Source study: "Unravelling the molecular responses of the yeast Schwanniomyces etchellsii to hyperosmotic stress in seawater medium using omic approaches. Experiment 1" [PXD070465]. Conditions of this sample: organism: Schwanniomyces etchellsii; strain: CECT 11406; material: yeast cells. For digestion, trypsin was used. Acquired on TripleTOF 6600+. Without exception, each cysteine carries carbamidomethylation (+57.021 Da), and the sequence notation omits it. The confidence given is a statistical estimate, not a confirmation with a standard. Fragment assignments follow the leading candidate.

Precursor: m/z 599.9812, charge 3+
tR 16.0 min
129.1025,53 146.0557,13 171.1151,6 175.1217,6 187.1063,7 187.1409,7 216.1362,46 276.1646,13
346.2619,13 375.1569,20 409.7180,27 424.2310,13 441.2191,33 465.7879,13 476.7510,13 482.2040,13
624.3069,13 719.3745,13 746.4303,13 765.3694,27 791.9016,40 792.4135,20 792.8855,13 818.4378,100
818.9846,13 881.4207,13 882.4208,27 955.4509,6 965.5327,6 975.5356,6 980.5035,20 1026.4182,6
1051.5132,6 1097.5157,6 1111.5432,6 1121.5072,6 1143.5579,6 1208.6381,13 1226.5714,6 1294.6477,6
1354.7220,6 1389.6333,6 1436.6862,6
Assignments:
| m/z | ion |
|---|---|
| 818.44 | y7+ |
| 409.72 | y7++ |
| 1208.64 | y11+ |
| 791.90 | y14++ +PNY |
| 216.14 | b2+ +SK |
| 881.42 | b8+ |
| 441.22 | b8++ |
| 980.50 | b9+ +V |
| 129.10 | y1-H2O+ |
First choice: SKPNYPGHVPLNAFEK
Chance of being right: 0.90
Theoretical neutral mass: 1796.9210 Da
Explained intensity: 49%
Cleavages seen: 4 of 15
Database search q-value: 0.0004
Neutral mass: 1796.922 Da
Order taken from the database: S1-K2, P3-Y5, P6-H8, P10-K16